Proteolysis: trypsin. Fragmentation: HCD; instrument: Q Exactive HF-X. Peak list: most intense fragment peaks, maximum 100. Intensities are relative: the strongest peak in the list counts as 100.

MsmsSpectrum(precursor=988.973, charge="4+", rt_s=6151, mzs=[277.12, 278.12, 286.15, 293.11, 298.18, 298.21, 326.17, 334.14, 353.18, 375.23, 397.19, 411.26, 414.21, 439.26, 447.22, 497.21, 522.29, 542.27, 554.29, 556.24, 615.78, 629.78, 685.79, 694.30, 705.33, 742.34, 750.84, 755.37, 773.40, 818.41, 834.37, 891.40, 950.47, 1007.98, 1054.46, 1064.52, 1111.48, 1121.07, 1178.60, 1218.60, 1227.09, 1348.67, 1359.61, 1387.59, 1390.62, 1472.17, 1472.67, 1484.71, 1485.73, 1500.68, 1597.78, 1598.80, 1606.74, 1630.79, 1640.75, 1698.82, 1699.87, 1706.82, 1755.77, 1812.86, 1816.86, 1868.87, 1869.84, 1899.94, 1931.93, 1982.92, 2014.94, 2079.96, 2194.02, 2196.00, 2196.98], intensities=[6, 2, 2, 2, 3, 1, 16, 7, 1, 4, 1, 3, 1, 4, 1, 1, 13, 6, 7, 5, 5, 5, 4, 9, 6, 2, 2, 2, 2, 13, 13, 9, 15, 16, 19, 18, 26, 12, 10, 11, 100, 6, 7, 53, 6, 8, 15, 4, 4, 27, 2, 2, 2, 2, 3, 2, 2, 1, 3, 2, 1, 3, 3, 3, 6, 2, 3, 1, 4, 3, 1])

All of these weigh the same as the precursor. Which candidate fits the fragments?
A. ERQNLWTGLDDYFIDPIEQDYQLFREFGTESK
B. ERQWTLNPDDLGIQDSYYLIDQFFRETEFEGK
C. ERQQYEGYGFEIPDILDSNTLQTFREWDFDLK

ERQQYEGYGFEIPDILDSNTLQTFREWDFDLK, labeled C.

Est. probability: 0.99
Identified fragments: int FE at 277.12 | b2 at 286.15 | int YE at 293.11 | int IPD at 326.17 | int GFE at 334.14 | y3 at 375.23 | b3-NH3 at 397.19 | b3 at 414.21 | int IPDI at 439.26 | int GFEI at 447.22 | int YGFE at 497.21 | y4 at 522.29 | b4 at 542.27 | b9(2+) at 556.24 | b10(2+) at 629.78 | b11-NH3(2+) at 685.79 | b11(2+) at 694.30 | b5 at 705.33 | b12-NH3(2+) at 742.34 | b12(2+) at 750.84 | y20(3+) at 818.41 | b6 at 834.37 | b7 at 891.40 | y15(2+) at 950.47 | y16(2+) at 1007.98 | b8 at 1054.46 | y17(2+) at 1064.52 | b9 at 1111.48 | y18(2+) at 1121.07 | y19(2+) at 1178.60 | y20-NH3(2+) at 1218.60 | y20(2+) at 1227.09 | b11 at 1387.59 | y11 at 1484.71 | b12 at 1500.68 | y12 at 1597.78 | y13 at 1698.82 | y14 at 1812.86 | y15 at 1899.94 | y16 at 2014.94